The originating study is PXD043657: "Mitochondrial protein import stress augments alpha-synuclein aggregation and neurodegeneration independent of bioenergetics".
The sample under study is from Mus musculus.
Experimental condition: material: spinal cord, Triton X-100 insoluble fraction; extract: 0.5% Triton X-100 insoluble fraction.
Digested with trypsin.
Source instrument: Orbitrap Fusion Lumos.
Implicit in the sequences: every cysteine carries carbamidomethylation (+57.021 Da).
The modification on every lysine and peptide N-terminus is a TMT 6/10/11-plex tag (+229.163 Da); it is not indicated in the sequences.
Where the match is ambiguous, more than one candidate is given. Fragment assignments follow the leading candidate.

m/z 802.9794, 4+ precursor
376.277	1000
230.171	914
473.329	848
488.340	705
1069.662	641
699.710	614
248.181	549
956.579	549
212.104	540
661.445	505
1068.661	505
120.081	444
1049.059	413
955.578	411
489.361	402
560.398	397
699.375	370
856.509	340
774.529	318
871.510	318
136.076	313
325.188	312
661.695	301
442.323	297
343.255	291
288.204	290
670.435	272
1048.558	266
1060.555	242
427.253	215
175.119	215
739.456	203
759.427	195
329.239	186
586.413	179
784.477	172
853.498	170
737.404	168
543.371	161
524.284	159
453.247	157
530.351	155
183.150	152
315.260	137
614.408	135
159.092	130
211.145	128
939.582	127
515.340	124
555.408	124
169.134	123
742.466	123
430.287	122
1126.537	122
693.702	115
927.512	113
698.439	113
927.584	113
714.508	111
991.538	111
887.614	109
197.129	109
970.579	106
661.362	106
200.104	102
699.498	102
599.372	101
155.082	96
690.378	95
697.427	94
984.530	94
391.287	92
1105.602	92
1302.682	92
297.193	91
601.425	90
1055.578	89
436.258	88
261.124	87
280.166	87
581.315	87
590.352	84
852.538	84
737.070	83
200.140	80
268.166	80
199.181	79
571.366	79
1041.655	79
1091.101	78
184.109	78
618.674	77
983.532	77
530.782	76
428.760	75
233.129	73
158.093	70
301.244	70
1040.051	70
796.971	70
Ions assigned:
376.277,y1 +K
489.361,y2 +I
560.398,y3 +A
661.445,y4 +T
774.529,y5 +L
887.614,y6 +I
343.255,b1 +I
442.323,b2 +V
555.408,b3 +L
670.435,b4 +D
784.477,b5 +N
871.510,b6 +S
970.579,b7 +V
927.512,b14^2
618.674,b14^3
991.538,b15^2 +Q
661.362,b15^3
1048.558,b16^2 +N
699.375,b16^3
737.070,b17^3 +L
543.371,y3-17
853.498,b6-18
1040.051,b16-17^2
315.260,a1
120.081,immonium F
230.171,tag ion
699.710,b16^3 iso1
737.404,b17^3 iso1
1049.059,b16^2 iso1
Best candidate: IVLDNSVFSEHRNLQNLLILTAIK (99%)
PTMs: only the fixed ones | Monoisotopic mass: 3207.8749 Da | Precursor error: +4.2 ppm | Cleavages seen: 17 of 23 | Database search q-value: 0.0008